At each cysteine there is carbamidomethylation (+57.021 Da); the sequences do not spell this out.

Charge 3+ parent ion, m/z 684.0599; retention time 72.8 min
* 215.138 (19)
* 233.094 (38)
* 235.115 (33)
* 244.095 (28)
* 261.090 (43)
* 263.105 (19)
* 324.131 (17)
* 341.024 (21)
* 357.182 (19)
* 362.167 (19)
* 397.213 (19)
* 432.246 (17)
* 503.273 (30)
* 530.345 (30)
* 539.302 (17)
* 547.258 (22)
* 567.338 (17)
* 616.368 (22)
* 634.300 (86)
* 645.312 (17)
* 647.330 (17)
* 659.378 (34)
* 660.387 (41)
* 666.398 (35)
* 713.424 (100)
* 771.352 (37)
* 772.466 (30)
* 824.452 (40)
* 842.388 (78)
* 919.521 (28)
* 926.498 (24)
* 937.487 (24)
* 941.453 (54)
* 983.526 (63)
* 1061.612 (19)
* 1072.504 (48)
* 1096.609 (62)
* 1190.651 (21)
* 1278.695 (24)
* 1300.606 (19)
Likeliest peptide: KGPNIVGPYGLLQPIADGLK (90%)
Mods: none | Chemical formula: C95H156N24O26 | Calculated mass: 2049.1623 Da | Explained intensity: 34% | Cleavages seen: 9 of 19 | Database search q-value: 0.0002 | Residues the ladder does not order: K1-N4, I5-G7, P8-Y9, L12-Q13, D17-K20
Interpreted peaks: y4 = 432.246; y5 = 503.273; y6 = 616.368; y7 = 713.424; b4 = 397.213; b7 = 666.398; b9 = 926.498; b10 = 983.526; b11 = 1096.609; y8-17 = 824.452; b13-18^2 = 660.387

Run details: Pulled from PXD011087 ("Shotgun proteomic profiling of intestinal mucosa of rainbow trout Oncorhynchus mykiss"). Source species: Oncorhynchus mykiss. The sample: material: posterior intestinal mucosa; treatment: Yersinia ruckeri biotype 2 (A7959-11) bath exposure; time: 3 days post exposure; extract: FASP tryptic digest. Proteins were digested with trypsin. Instrument used: TripleTOF 5600.